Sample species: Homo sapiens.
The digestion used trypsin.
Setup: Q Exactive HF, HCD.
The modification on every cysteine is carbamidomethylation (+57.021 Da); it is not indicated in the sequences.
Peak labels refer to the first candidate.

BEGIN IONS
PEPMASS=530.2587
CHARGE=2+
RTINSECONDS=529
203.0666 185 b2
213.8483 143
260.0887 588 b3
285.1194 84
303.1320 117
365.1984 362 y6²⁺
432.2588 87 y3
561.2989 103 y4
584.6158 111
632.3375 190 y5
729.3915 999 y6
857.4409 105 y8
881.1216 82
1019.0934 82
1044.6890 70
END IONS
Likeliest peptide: SDGAPAEGK(lac)R [90%]
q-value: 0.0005
Protein match: THO complex subunit 5 (THOC5, Q13769)
Location: 16-25
Organism: Homo sapiens
Neutral mass: 1058.503 Da
Residues whose order the peaks leave open: S1-D2, G8-R10